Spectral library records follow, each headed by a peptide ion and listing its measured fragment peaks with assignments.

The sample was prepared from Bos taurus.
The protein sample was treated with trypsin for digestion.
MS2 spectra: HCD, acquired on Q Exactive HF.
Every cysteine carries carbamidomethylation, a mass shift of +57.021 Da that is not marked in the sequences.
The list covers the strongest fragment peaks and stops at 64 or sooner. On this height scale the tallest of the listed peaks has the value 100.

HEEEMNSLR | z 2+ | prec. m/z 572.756
110.071 100 immonium H
129.102 21
130.087 8
136.076 18
147.113 13
158.092 5 y1-NH3+
171.113 10
173.128 4
175.119 34 y1+
200.104 6
204.134 12
212.104 4
217.134 7
221.106 5
227.489 4
239.114 23 a2+
242.153 6
249.099 10 b2-H2O+
249.160 21
259.177 7
266.162 10
267.109 27 b2+
277.156 8
314.181 5
315.166 9 internal-NSL
332.191 12
338.180 5
346.176 5
370.207 7
378.141 7 b3-H2O+
403.229 19
404.196 20
427.226 5
435.239 8
460.207 5
466.276 9
474.266 7
516.768 8
532.289 9
544.289 6
554.282 5
554.747 5
555.256 7
555.314 5
556.299 5
563.759 6
564.271 6
620.315 11 y5+
656.371 6
657.371 11
658.377 13
669.349 12
693.331 4
749.361 14 y6+
772.385 5
817.372 6
833.416 5
860.401 4
869.466 17
878.403 55 y7+
901.447 12
989.440 9 y8-H2O+
1007.443 67 y8+
1048.514 6
Certainty: very high

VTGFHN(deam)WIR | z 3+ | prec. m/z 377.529
110.071 39 immonium H
110.151 4
120.081 44 immonium F
127.642 4
128.106 5
128.308 4
129.102 4
136.074 7
147.112 9
156.077 5
159.077 7 internal-TG
166.086 4
173.129 10 a2+
175.119 20 y1+
177.103 6
183.150 11
184.153 16
185.166 15
199.145 8
201.124 8 b2+
207.113 5
211.146 10
212.149 14
213.162 6
227.476 4
227.500 10
233.170 5
235.110 8
239.115 7
253.096 9 internal-HN(deam)
263.140 44
264.143 100
348.200 5
352.198 6
354.681 7
363.688 34 y5++
415.209 5
437.222 6 y6++
451.269 4
465.729 6 y7++
474.282 30 y3+
475.028 5
486.706 7
502.323 10
516.254 10 y8++
516.730 5
543.305 7
589.309 40 y4+
726.370 16 y5+
Certainty: very high

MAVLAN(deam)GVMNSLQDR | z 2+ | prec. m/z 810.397
110.072 45
120.080 15
129.101 36
130.085 18
136.076 39
147.113 42
171.112 26
173.128 15
175.088 22 a2+
175.119 61 y1+
185.165 16
186.123 20
199.181 23
201.123 14
203.084 74 b2+
214.119 20
227.175 20
227.496 19
228.134 60
258.143 37
275.171 15
284.196 16 internal-AVL
299.208 68
302.154 67 b3+
304.165 24
322.183 14
327.202 67
328.201 21
438.232 18
440.286 23
607.263 16
617.295 15
646.855 15
647.350 18
732.362 23 y6+
741.381 15
753.398 22
777.913 14
778.412 15
781.399 16
792.392 19
836.436 15
856.394 19
863.400 32 y7+
918.476 34
919.467 32
920.449 19
1019.492 45 y9+
1065.532 25
1066.530 38
1067.553 19
1068.570 23
1072.550 19
1134.518 90 y10+
1178.616 25
1179.610 36
1180.643 21
1181.679 15
1205.559 100 y11+
1235.619 14
1291.701 15
1292.690 27
1318.640 28 y12+
1344.706 17
Certainty: very high